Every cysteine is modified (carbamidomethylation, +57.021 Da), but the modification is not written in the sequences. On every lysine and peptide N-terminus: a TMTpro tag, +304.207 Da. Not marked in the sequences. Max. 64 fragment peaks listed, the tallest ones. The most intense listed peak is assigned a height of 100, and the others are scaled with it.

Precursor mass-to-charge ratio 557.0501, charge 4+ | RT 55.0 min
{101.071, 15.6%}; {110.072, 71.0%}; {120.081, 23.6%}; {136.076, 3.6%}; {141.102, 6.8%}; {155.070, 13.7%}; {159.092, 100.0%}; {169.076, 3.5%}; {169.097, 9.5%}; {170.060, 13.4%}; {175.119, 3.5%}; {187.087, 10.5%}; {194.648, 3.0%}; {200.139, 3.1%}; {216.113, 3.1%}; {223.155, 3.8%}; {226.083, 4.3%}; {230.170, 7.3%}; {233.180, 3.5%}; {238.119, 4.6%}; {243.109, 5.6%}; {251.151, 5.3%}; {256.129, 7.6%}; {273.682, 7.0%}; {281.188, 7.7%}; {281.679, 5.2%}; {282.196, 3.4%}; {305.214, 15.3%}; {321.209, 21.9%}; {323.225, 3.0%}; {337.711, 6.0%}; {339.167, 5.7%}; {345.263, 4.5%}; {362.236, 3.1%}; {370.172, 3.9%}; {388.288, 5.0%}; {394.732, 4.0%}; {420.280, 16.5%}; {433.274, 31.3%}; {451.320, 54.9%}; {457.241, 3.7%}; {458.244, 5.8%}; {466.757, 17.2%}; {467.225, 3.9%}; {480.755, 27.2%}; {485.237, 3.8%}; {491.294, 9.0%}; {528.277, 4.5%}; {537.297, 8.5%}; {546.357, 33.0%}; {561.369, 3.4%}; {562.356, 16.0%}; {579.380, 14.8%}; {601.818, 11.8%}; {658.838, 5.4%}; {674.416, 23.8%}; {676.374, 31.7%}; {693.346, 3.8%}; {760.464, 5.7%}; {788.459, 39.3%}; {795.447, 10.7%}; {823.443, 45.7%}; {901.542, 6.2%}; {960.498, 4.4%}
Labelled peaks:
451.320 → y1 +K
579.380 → y2 +Q
491.294 → b1 +W
676.374 → b3 +AN
823.443 → b4 +F
960.498 → b5 +H
480.755 → b5^2
537.297 → b6^2 +L
601.818 → b7^2 +E
658.838 → b8^2 +N
561.369 → y2-18
562.356 → y2-17
281.679 → y2-17^2
693.346 → b9-18^2
795.447 → a4
223.155 → internal HL-28
251.151 → internal HL
101.071 → imm(Q)
110.072 → imm(H)
120.081 → imm(F)
159.092 → imm(W)
305.214 → tag ion
Top candidate: WANFHLENSGWQK
Probability correct: 0.99
Theoretical neutral mass: 2224.1675 Da | Mass error: +1.7 ppm | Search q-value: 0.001 | Residues the ladder does not order: A2-N3, S9-W11

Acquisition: The sample analysed here came from Homo sapiens. Recorded for this sample: strain: PC3; fraction: 18. Digestion: trypsin. Setup: Q Exactive, HCD.